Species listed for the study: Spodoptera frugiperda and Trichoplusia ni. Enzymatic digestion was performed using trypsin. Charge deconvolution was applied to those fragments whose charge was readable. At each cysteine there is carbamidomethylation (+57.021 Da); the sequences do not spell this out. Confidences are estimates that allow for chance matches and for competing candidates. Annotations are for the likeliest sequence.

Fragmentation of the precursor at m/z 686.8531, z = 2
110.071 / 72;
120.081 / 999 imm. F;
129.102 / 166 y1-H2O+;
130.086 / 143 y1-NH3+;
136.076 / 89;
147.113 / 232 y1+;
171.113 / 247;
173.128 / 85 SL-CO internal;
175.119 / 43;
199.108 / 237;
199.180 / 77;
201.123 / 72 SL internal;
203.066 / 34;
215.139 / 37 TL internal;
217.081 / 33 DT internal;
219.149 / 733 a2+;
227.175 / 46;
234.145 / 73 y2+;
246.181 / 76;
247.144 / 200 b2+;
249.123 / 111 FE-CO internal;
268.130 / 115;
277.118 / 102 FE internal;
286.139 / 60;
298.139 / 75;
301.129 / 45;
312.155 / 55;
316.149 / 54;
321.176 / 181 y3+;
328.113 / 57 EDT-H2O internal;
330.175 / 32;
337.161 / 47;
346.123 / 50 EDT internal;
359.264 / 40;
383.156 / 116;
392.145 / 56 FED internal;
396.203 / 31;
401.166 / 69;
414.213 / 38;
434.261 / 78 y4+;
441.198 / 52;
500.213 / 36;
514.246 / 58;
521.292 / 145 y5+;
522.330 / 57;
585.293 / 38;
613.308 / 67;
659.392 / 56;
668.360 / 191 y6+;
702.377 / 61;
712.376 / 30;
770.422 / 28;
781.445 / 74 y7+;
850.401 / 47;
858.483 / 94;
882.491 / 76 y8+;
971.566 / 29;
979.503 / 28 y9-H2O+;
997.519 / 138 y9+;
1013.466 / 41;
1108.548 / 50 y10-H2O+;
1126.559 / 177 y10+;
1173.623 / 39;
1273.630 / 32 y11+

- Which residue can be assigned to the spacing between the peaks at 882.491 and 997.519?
  The spacing of 115.028 matches aspartate (D), whose residue mass is 115.027.

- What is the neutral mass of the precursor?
  Neutral mass: 1371.692 Da; formula: (m/z − 1.00728) × 2.

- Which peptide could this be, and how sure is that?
    VFEDTLFSLSSK (confidence 0.99)

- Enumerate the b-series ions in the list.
  b2.

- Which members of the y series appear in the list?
  y1, y2, y3, y4, y5, y6, y7, y8, y9, y10 and y11.